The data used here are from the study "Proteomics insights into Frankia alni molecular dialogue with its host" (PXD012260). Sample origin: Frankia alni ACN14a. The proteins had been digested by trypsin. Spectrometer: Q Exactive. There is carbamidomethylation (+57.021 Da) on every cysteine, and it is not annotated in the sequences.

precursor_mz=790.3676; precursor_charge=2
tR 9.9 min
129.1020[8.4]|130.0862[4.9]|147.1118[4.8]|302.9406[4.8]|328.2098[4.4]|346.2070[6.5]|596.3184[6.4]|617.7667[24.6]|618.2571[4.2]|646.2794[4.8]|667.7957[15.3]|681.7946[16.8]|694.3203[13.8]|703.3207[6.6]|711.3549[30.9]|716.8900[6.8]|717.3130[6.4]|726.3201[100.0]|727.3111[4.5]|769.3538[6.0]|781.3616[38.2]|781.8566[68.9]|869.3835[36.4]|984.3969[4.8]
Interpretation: GRRPEDACYEGAAK
ID confidence: 0.90
Mass error: -0.2 ppm; Share of listed intensity explained: 64%; Cleavages seen: 6 of 13; Protein's organism: Frankia alni
Peak annotations:
129.1020 y1-H2O
130.0862 y1-NH3
147.1118 y1
346.2070 y4
596.3184 b5
617.7667 b10^2
646.2794 b11^2
681.7946 b12^2
694.3203 b6-NH3
711.3549 b6
717.3130 b13^2
781.3616 precursor-H2O^2
781.8566 precursor-NH3^2
869.3835 y8
984.3969 y9